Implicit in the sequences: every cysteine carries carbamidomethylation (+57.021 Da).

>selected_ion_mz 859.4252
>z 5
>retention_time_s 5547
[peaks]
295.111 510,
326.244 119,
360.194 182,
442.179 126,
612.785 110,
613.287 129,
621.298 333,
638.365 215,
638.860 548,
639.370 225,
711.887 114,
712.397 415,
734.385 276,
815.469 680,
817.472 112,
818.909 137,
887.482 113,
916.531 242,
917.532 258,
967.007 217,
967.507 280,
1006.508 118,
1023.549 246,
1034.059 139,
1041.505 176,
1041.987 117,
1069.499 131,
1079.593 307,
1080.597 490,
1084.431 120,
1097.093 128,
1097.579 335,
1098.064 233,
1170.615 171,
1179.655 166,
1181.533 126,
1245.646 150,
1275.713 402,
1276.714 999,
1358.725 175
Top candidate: HTEPGVLSM[Oxidation]ANAGANTNGSQFFLCTVVTSWLDGKHVVFGK - uncertain, 60%
Measured neutral mass: 4292.090 Da
Marked peaks: 612.785: b12 2+, 613.287: b12 2+ isotope, 621.298: b6, 734.385: b7, 967.007: y17 2+, 967.507: y17 2+ isotope, 1023.549: y18 2+, 1097.093: y19 2+, 1170.615: y20 2+
Further peaks fit a co-eluting peptide: MYFPVYTPLAYVPR (2+, m/z 858.94): 295.111: b2, 442.179: b3, 916.531: y8, 1079.593: y9, 1275.713: y11

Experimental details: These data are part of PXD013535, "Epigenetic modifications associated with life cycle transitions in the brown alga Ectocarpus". Sample: Ectocarpus siliculosus. Recorded for this sample: strain: Ec32; material: histones from isolated nuclei; extract: acid-extracted histones, SDS-PAGE gel band, protease digest. The protease used was trypsin. Measured on Q Exactive HF-X (HCD).